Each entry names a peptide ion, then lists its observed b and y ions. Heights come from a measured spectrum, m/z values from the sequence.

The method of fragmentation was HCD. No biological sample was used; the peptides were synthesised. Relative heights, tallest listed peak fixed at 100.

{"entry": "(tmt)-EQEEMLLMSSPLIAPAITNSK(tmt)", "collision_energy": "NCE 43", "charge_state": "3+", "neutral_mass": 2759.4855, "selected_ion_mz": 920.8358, "m_z": [359.213,376.276,463.308,480.290,487.271,577.351,616.314,678.398,745.357,791.482,862.520,876.397,959.572,989.481,1030.609,1102.565,1143.693,1233.606,1320.638], "intensity": [6.0,18.0,21.0,2.0,8.0,29.0,13.0,36.0,70.0,14.0,6.0,100.0,52.0,90.0,12.0,39.0,4.0,8.0,3.0], "annotation": ["b1","y1","y2","y7(2+)","b2","y3","b3","y4","b4","y5","y6","b5","y7","b6","y8","b7","y9","b8","b9"]}

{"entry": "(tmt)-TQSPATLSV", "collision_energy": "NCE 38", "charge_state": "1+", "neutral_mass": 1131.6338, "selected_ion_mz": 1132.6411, "m_z": [205.118,331.218,459.276,546.308,587.340,643.361,714.398,815.446,928.530,1015.562], "intensity": [5.0,63.0,100.0,97.0,6.0,6.0,41.0,48.0,15.0,8.0], "annotation": ["y2","b1","b2","b3","y6","b4","b5","b6","b7","b8"]}

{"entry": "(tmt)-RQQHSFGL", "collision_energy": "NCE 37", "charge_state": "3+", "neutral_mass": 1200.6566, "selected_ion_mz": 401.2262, "m_z": [132.102,189.123,193.639,257.669,321.698,386.271,390.227,433.743,507.278,514.330,535.788,642.388,779.447], "intensity": [63.0,24.0,3.0,6.0,34.0,9.0,100.0,86.0,13.0,8.0,15.0,22.0,2.0], "annotation": ["y1","y2","b1(2+)","b2(2+)","b3(2+)","b1","b4(2+)","b5(2+)","b6(2+)","b2","b7(2+)","b3","b4"]}

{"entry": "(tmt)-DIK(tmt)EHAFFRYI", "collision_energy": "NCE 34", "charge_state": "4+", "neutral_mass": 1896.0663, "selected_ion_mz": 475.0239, "m_z": [345.197,361.218,373.205,384.897,408.273,433.920,458.281,472.794,477.253,518.299,541.324,576.843,598.335,745.403,816.440], "intensity": [6.0,24.0,1.0,7.0,18.0,2.0,3.0,100.0,3.0,2.0,26.0,4.0,18.0,25.0,15.0], "annotation": ["b1","b5(3+)","y5(2+)","b6(3+)","b3(2+)","b7(3+)","b2","b4(2+)","y7(2+)","y10(3+)","b5(2+)","b6(2+)","y4","y5","y6"]}

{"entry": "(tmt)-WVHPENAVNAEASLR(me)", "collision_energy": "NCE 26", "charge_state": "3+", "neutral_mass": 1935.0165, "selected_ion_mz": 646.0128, "m_z": [189.135,326.692,375.218,389.251,416.250,439.740,460.288,496.761,515.318,532.280,581.814,589.330,638.835,642.831,652.377,660.367,674.354,738.875,774.410,873.479,878.472,944.516,1058.559,1187.601,1284.654], "intensity": [6.0,14.0,2.0,3.0,3.0,49.0,13.0,40.0,13.0,94.0,53.0,20.0,27.0,94.0,100.0,24.0,19.0,8.0,76.0,26.0,3.0,11.0,24.0,3.0,3.0], "annotation": ["y1","b3(2+)","b4(2+)","y3","b1","b5(2+)","y4","b6(2+)","b2","b7(2+)","b8(2+)","y5","b9(2+)","y12(2+)","b3","y6","b10(2+)","b11(2+)","y7","y8","b5","y9","y10","y11","y12"]}

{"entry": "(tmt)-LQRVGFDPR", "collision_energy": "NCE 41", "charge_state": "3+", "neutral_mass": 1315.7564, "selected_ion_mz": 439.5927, "m_z": [175.119,272.172,314.211,343.254,392.256,465.790,471.313,523.303], "intensity": [69.0,100.0,6.0,13.0,3.0,3.0,8.0,6.0], "annotation": ["y1","y2","b3(2+)","b1","b5(2+)","b6(2+)","b2","b7(2+)"]}

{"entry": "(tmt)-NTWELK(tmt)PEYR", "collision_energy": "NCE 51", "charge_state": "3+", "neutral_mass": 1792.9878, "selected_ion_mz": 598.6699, "m_z": [175.119,338.182,344.213,445.261,467.225,564.278,615.866,631.340,760.383,873.467,1034.620], "intensity": [100.0,95.0,69.0,62.0,2.0,39.0,2.0,29.0,49.0,11.0,2.0], "annotation": ["y1","y2","b1","b2","y3","y4","b6(2+)","b3","b4","b5","y6"]}

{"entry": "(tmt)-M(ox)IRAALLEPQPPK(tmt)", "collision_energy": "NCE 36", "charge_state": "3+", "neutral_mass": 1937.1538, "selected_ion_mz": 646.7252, "m_z": [237.168,285.694,376.276,394.736,398.250,451.278,473.328,507.820,570.381,572.341,611.374,620.868,646.391,684.897,698.440,781.485,795.493,901.549,924.535,1014.633,1143.676,1368.787], "intensity": [7.0,41.0,42.0,1.0,5.0,3.0,48.0,5.0,100.0,23.0,1.0,7.0,7.0,14.0,2.0,2.0,16.0,2.0,2.0,2.0,13.0,4.0], "annotation": ["y2(2+)","y3(2+)","y1","b5(2+)","y5(2+)","b6(2+)","y2","b7(2+)","y3","b8(2+)","y9(2+)","b9(2+)","b3","b10(2+)","y4","y12(2+)","y5","b6","y6","b7","b8","b10"]}

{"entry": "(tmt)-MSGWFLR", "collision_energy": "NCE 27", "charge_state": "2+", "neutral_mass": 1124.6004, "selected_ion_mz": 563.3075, "m_z": [175.119,288.203,361.211,435.271,448.243,505.264,678.372,691.344,765.404,838.412,951.496], "intensity": [100.0,5.0,21.0,2.0,5.0,6.0,3.0,17.0,12.0,32.0,22.0], "annotation": ["y1","y2","b1","y3","b2","b3","y5","b4","y6","b5","b6"]}

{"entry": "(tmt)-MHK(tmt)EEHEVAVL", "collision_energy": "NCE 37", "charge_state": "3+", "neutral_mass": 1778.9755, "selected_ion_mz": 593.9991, "m_z": [132.102,231.170,361.211,428.267,492.789,498.270,557.310,625.839,690.361,739.895,775.414], "intensity": [4.8,9.5,2.4,7.1,31.0,2.4,100.0,71.5,78.6,28.6,21.4], "annotation": ["y1","y2","b1","b3(2+)","b4(2+)","b2","b5(2+)","b6(2+)","b7(2+)","b8(2+)","b9(2+)"]}

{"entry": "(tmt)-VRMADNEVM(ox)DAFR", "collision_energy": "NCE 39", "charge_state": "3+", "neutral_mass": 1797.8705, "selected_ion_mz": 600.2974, "m_z": [175.119,243.174,308.694,322.187,329.239,344.212,393.224,401.726,458.747,508.251,523.269,572.803,646.320,655.287,687.417,703.834,739.352,754.355,802.444,997.441,1045.530], "intensity": [37.8,10.0,2.2,5.6,3.3,3.3,66.7,100.0,14.4,12.2,57.8,23.3,3.3,4.4,1.1,8.9,1.1,2.2,5.6,1.1,4.4], "annotation": ["y1","b2(2+)","b3(2+)","y2","b1","b4(2+)","y3","b5(2+)","b6(2+)","y4","b7(2+)","b8(2+)","b9(2+)","y5","b4","b10(2+)","b11(2+)","y6","b5","y8","b7"]}

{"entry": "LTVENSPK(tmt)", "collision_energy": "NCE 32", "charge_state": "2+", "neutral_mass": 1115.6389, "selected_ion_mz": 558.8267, "m_z": [215.139,314.207,337.705,376.276,443.250,451.761,473.328,502.285,557.293,560.361,644.325,674.403,803.446,902.514], "intensity": [17.0,2.0,1.0,14.0,11.0,3.0,100.0,2.0,2.0,32.0,3.0,48.0,37.0,11.0], "annotation": ["b2","b3","y4(2+)","y1","b4","y6(2+)","y2","y7(2+)","b5","y3","b6","y4","y5","y6"]}

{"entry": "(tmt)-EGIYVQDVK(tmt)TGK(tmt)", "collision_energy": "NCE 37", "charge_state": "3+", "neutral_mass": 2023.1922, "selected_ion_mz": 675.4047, "m_z": [359.213,376.276,416.234,433.297,446.305,495.839,529.318,534.345,553.353,617.382,666.916,692.382,745.935,748.448,791.450,824.969,891.603,919.509,1034.536,1105.698,1133.604], "intensity": [29.0,6.0,19.0,18.0,10.0,100.0,30.0,26.0,9.0,9.0,6.0,29.0,9.0,13.0,14.0,2.0,6.0,8.0,24.0,3.0,5.0], "annotation": ["b1","y1","b2","y2","y4(2+)","y5(2+)","b3","y3","y6(2+)","y7(2+)","y8(2+)","b4","b9(2+)","y9(2+)","b5","b11(2+)","y4","b6","b7","y6","b8"]}

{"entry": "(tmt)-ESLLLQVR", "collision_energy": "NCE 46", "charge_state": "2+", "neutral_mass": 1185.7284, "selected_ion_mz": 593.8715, "m_z": [175.119,274.187,359.213,402.246,446.245,515.330,559.329,628.414,672.413,741.498,785.497,828.530,913.556], "intensity": [63.0,10.0,23.0,6.0,49.0,8.0,100.0,9.0,92.0,6.0,21.0,18.0,4.0], "annotation": ["y1","y2","b1","y3","b2","y4","b3","y5","b4","y6","b5","y7","b6"]}